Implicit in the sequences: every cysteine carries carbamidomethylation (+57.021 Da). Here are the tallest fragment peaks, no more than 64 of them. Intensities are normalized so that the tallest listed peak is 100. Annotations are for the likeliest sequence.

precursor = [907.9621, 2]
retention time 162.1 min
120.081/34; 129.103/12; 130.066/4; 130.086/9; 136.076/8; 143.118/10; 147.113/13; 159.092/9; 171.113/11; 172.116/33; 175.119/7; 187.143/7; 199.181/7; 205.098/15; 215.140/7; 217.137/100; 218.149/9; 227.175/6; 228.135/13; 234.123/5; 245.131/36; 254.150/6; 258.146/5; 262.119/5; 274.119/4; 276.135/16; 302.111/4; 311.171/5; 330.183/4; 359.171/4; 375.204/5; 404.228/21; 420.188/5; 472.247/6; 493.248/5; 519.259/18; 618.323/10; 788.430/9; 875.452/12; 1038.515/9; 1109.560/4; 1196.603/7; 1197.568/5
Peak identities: 217.14 a2; 245.13 b2; 120.08 immonium F; 404.23 y3; 519.26 y4; 205.10 GF internal; 228.14 IGG internal; 147.11 y1; 875.45 y8; 129.10 y1-H2O; 171.11 IG internal; 143.12 IG-CO internal; 618.32 y5; 1038.52 y9; 218.15 y2; 788.43 y7; 159.09 immonium W; 130.09 y1-NH3; 136.08 immonium Y; 199.18 II-CO internal; 1196.60 y11; 227.18 II internal; 258.15 SGL internal; 375.20 IGGF internal; 262.12 GGF internal; 1109.56 y10; 302.11 DW internal; 274.12 DW-CO internal
Peptide matches:
* MIIGGFSAYSGLVDWAK, 99%
Modified residues: none; Chemical formula: C85H127N19O23S; Error: +1.3 ppm; Source protein: Serine hydroxymethyltransferase (glyA, B4EZV5); Position in protein: 169-185; Protein's organism: Proteus mirabilis; Observed mass: 1813.910 Da

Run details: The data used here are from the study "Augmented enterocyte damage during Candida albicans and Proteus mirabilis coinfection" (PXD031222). The study's record names Candida albicans and Proteus mirabilis HI4320. Sample conditions: strain: HI4320; medium: KBM cell culture medium; treatment: none (unconditioned medium); time: 5 h. Protein digestion was performed with trypsin. Acquisition instrument: Q Exactive HF.